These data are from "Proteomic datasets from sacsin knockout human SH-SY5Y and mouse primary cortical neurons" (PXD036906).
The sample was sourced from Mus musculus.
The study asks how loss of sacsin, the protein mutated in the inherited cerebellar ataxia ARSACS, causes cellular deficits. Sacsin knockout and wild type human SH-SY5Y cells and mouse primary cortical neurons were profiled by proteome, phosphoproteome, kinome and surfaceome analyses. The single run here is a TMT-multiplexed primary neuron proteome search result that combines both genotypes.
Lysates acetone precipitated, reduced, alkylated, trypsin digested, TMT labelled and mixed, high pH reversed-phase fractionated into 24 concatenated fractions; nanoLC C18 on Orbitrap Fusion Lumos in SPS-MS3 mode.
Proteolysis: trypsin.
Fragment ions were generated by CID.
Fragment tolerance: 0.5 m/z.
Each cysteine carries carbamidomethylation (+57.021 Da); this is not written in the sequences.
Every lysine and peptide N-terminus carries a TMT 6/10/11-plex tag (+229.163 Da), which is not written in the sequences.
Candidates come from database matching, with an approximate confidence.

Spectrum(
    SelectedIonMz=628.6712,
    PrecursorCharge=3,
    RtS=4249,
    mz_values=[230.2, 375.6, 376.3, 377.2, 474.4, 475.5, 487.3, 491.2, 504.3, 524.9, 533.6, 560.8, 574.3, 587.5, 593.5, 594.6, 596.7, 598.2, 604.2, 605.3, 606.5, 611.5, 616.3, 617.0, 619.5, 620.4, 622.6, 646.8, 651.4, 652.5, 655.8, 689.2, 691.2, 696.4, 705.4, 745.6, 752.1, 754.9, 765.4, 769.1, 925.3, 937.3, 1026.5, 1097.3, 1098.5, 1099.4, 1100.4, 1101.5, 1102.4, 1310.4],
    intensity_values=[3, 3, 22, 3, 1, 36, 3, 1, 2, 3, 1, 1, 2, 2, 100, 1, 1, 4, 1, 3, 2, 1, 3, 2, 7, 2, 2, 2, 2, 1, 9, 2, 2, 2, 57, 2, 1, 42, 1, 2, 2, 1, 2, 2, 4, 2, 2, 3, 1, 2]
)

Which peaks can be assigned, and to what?
  376.3 y_1 +K
  475.5 y_2 +V
  487.3 b_3 +SAV
  616.3 b_4 +E
  655.8 b_10^2+
  705.4 b_11^2+ +V
  754.9 b_12^2+ +V
  377.2 y_1 isotope

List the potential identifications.
SAVEYGTEEDVVK [confident, 99%]

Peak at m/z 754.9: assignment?
The identity of the m/z 754.9 peak is b_12^2+: the first 12 residues (SAVEYGTEEDVV), charge 2+.